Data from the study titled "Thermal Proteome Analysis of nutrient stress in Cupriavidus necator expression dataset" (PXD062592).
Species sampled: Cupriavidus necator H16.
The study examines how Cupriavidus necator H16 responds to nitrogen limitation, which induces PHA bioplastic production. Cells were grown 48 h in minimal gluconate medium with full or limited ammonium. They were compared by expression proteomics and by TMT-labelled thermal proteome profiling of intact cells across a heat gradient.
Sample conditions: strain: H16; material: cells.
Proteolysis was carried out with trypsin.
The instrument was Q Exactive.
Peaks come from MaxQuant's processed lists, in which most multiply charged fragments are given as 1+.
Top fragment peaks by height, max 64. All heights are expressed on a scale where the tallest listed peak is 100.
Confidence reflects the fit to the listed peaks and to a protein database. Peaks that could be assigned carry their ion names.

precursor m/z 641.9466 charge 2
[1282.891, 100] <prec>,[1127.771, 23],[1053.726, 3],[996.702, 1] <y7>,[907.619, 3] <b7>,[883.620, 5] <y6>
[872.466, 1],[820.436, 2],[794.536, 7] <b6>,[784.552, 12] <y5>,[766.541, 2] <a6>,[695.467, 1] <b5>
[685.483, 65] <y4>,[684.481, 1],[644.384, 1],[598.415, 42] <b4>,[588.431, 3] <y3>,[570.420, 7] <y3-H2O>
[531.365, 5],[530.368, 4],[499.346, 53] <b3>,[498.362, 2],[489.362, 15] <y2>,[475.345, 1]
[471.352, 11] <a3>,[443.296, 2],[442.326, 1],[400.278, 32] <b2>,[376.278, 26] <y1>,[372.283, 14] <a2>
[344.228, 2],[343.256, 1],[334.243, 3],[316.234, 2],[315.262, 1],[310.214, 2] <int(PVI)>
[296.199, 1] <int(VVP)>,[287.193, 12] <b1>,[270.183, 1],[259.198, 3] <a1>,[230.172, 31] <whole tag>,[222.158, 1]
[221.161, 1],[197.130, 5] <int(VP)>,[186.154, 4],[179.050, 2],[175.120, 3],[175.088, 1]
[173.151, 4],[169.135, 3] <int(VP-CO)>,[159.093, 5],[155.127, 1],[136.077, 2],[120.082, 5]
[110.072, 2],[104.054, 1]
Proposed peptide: (tmt)-GLVVPVIK(tmt) [confident, 99%]
Precursor mass error: -0.3 ppm; Precursor neutral mass: 1281.879 Da; Residues the ladder does not order: none